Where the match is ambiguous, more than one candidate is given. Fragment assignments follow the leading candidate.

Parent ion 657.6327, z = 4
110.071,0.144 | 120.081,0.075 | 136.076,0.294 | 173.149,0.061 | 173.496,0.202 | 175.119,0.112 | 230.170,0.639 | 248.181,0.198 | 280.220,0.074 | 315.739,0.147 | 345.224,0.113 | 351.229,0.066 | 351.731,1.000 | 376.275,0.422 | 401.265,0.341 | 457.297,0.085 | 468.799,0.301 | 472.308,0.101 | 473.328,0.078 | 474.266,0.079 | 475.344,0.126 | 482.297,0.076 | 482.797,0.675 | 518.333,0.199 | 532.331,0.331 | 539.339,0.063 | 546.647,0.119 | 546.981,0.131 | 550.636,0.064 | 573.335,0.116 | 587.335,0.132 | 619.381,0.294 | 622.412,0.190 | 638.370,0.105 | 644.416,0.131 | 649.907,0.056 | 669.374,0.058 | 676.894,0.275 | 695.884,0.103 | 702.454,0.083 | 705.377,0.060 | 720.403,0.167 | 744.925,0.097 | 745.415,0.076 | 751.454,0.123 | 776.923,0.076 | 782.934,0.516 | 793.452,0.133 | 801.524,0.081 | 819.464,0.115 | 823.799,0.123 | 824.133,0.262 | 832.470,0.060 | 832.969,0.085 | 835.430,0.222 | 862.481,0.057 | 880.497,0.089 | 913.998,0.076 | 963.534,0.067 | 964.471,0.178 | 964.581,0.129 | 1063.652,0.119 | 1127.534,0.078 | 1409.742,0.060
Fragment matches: immonium F at 120.081 | immonium Y at 136.076 | intact tag at 230.170 | b2++ at 351.731 | y1 at 376.275 | b3++ at 401.265 | y2 at 475.344 | b4++ at 482.797 | b5++ at 532.331 | y6++ at 619.381 | y3 at 622.412 | b7++ at 638.370 | b11+++ at 669.374 | y7++ at 676.894 | b8++ at 695.884 | b2 at 702.454 | y4 at 751.454 | y9++ at 782.934 | b3 at 801.524 | y10++ at 832.470 | y10++ M+1 at 832.969 | y5-H2O at 862.481 | y5 at 880.497 | y11++ at 913.998 | y12++ at 963.534 | b4 at 964.581 | b5 at 1063.652
Ranking:
1. [+229.1629]-K[+229.1629]DVYVPDDK[+229.1629]EEFVK[+229.1629] - very high, 99%
PTMs: a TMT 6/10/11-plex tag on the N-terminus, a TMT 6/10/11-plex tag on K1, a TMT 6/10/11-plex tag on K9 and a TMT 6/10/11-plex tag on K14 | Precursor error: -0.5 ppm | Backbone bonds with an ion: 11 of 13 | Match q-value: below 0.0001 | Order taken from the database: K1-D2, P6-D7

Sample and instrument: The sample comes from Sus scrofa domesticus. The sample: strain: Large White; material: myocardial tissue. The proteins had been digested by trypsin. These are HCD spectra acquired on Orbitrap Fusion.